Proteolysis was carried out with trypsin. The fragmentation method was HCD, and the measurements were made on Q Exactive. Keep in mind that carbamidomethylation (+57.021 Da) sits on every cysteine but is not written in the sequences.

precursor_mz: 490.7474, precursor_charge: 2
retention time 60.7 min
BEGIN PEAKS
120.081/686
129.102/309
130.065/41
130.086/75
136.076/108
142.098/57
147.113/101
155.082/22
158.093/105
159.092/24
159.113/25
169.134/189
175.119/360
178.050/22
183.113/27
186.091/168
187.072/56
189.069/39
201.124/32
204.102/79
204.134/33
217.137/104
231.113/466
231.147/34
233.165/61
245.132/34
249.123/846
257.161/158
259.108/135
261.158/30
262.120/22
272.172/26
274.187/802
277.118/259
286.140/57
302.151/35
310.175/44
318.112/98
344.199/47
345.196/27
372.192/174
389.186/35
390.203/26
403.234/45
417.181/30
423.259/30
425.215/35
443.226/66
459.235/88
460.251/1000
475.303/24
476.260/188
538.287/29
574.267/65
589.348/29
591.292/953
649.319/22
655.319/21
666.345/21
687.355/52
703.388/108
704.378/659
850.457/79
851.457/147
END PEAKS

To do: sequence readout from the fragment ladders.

Precursor record: m/z 490.7474 | charge 2+ | neutral mass 979.480 Da.

y fragments, read from the C-terminus, starting with one water and one proton (19.018):
y1 175.119: +156.101 = R
y2 274.187: +99.068 = V
y3 403.234: +129.047 = E
y4 460.251: +57.017 = G
y5 591.292: +131.041 = M
y6 704.378: +113.086 = L/I
Whole peptide (MH+) minus the last y ion: 276.11 = a mass that would fit E + F

b series, read from the N-terminus, starting from a proton (1.007):
b2 277.118: +276.111 = a mass that would fit E + F
b3 390.203: +113.085 = L/I

These steps get as far as [gap 276.111]LMGEVR, leaving the gaps open. L = Leu or Ile.

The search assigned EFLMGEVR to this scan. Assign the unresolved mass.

- EF: calculated 276.111, observed 276.111
The peptide's calculated mass is 979.480 Da.

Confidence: 99%
Fragment matches: 120.08 -> immonium F; 158.09 -> y1-NH3; 175.12 -> y1; 187.07 -> int GE; 189.07 -> int MG; 217.14 -> int LM-CO; 233.17 -> int FL-CO; 245.13 -> int LM; 249.12 -> a2; 257.16 -> y2-NH3; 259.11 -> b2-H2O; 261.16 -> int FL; 274.19 -> y2; 277.12 -> b2; 286.14 -> int GEV; 302.15 -> int LMG; 318.11 -> int MGE; 372.19 -> b3-H2O; 390.20 -> b3; 403.23 -> y3; 417.18 -> int MGEV; 443.23 -> y4-NH3; 460.25 -> y4; 574.27 -> y5-NH3; 591.29 -> y5; 687.36 -> y6-NH3; 704.38 -> y6
Probably co-isolated: KFNIPGFR, 2+, precursor 489.78. Ions: 476.26 -> y4; 589.35 -> y5; 703.39 -> y6; 850.46 -> y7